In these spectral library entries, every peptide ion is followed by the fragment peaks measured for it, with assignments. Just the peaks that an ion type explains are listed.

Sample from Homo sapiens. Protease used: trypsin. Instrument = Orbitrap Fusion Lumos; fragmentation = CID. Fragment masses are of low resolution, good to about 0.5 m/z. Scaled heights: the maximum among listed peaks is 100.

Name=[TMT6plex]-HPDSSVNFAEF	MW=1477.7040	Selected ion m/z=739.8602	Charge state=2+
Ion m/z	INTENSITY	ion
277.18	4.3	y2-H2O
348.23	2.0	y3-H2O
366.29	1.3	y3
367.30	5.7	b1
483.83	22.8	b7(2+)
513.31	1.9	y4
557.36	45.6	b8(2+)
579.44	3.3	b3
592.92	42.8	b9(2+)
627.33	2.3	y5
657.44	100.0	b10(2+)
666.42	2.8	b4
731.11	7.2	prec-H2O(2+)
753.46	1.9	b5
852.54	16.2	b6
966.61	11.1	b7
1112.62	4.6	y10
1113.66	11.1	b8
1184.68	13.5	b9
Estimated probability: 99%

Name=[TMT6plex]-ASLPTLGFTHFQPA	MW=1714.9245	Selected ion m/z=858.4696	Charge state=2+
Ion m/z	INTENSITY	ion
501.34	3.0	b3
599.36	1.9	y5
618.96	4.0	b10-H2O(2+)
627.92	7.8	b10(2+)
701.45	18.3	b11(2+)
765.49	100.0	b12(2+)
812.56	2.6	b6
849.74	4.1	prec-H2O(2+)
869.61	1.8	b7
1016.73	4.0	b8
1117.74	6.7	b9
1215.69	3.8	y11
1254.72	3.6	b10
1401.90	5.2	b11
Estimated probability: 99%